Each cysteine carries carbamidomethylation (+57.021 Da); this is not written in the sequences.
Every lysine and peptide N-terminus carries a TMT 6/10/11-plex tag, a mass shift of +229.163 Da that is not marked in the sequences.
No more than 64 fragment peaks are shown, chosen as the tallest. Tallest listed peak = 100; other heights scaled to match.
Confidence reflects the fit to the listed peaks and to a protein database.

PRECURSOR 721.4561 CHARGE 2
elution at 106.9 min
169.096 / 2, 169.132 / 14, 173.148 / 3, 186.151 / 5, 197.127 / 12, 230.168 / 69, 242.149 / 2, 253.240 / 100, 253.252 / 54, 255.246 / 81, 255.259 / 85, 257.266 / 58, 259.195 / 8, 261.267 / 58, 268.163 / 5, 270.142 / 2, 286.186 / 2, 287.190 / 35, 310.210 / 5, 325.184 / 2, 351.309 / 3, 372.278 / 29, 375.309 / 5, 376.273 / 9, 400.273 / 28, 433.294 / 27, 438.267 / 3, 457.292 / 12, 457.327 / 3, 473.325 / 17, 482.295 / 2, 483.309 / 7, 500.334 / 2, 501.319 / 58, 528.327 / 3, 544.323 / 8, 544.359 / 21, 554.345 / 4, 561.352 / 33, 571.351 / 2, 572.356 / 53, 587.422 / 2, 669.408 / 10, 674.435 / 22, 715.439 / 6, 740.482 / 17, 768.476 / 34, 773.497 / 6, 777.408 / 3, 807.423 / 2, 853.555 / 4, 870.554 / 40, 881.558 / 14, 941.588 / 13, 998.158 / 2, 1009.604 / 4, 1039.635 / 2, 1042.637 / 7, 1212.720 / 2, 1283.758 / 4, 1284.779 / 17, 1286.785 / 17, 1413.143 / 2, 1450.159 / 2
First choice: GLTAPVIQGK
Posterior probability: 99%
Formula: C60[13C]8H118N14[15N]2O17 | Calculated mass: 1440.9070 Da | Precursor error: -6.5 ppm | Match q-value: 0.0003 | Protein's organism: Mytilus galloprovincialis | Measured neutral mass: 1440.898 Da | Order not shown by the fragments: none
Marked peaks:
- int(AP), 169.096
- int(PV-CO), 169.132
- int(PV), 197.127
- whole tag, 230.168
- int(IQ), 242.149
- a1+, 259.195
- int(APV), 268.163
- int(TAP), 270.142
- b1+, 287.190
- int(PVI), 310.210
- a2+, 372.278
- y1+, 376.273
- b2+, 400.273
- y2+, 433.294
- int(PVIQ), 438.267
- a3+, 473.325
- b3-H2O+, 483.309
- b3+, 501.319
- y3-NH3+, 544.323
- a4+, 544.359
- b4-H2O+, 554.345
- y3+, 561.352
- b4+, 572.356
- b5+, 669.408
- y4+, 674.435
- a6+, 740.482
- b6+, 768.476
- y5+, 773.497
- y6+, 870.554
- b7+, 881.558
- y7+, 941.588
- y8+, 1042.637

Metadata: The biological material was derived from Mytilus galloprovincialis. Digestion enzyme: trypsin. Measurements were performed with LTQ Orbitrap Elite as the instrument.